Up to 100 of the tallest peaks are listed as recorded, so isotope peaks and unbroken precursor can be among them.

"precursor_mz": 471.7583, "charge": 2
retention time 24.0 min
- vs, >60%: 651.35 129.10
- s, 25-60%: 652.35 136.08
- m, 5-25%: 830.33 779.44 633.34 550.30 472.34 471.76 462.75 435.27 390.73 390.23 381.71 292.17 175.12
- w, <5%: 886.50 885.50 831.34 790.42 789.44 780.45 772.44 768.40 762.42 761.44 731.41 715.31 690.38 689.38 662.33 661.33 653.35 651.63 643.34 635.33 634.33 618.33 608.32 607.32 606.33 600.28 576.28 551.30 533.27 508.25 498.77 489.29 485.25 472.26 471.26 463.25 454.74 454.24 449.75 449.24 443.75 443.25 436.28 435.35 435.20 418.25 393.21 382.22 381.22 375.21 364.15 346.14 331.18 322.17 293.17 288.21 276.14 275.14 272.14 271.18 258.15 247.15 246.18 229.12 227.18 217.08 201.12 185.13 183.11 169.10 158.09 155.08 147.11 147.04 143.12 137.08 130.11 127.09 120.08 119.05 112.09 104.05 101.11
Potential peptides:
1. YKTDFLR [almost certain, 99%]
Mods: none; Formula: C44H67N11O12; Calculated monoisotopic mass: 941.4971 Da; Precursor mass error: +5.3 ppm; Explained intensity: 66%; Bonds covered: 6 of 6; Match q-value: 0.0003; Protein match: Dissimilatory-type sulfite reductase subunit alpha (dsrA, A0A6N7IRH1); Residues: 145-151; Residues the ladder does not order: none
Interpreted peaks: y1 (175.12) | y2 (288.21) | y3 (435.27) | y4 (550.30) | y5 (651.35) | y6 (779.44) | y6^2+ (390.23) | b2 (292.17) | b3 (393.21) | b4 (508.25) | b6 (768.40) | y1-NH3 (158.09) | y2-NH3 (271.18) | y3-NH3 (418.25) | y4-NH3 (533.27) | y5-H2O (633.34) | y6-H2O (761.44) | y6-NH3 (762.42) | y6-H2O^2+ (381.22) | y6-NH3^2+ (381.71) | b2-NH3 (275.14) | b3-H2O (375.21) | p-H2O^2+ (462.75) | p^2+ (471.76) | int. TD (217.08) | int. TDF-H2O (346.14) | int. TDF (364.15) | Imm-K (101.11) | Imm-R-NH3 (112.09) | Imm-F (120.08) | Imm-Y (136.08) | Imm-Y isotope (137.08) | b2-NH3 isotope (276.14) | b2 isotope (293.17) | y6-NH3^2+ isotope (382.22) | y6^2+ isotope (390.73) | y3 isotope (436.28) | p-H2O^2+ isotope (463.25) | p^2+ isotope (472.26) | y4 isotope (551.30) | y5 isotope (652.35) | y5 2nd isotope (653.35) | y6 isotope (780.45)

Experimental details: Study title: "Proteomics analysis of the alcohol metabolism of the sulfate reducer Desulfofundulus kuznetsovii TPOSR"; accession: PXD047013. The sample was prepared from Desulfofundulus sp. TPOSR. The protease here was trypsin. Precursors were fragmented using HCD; instrument: Orbitrap Exploris 480.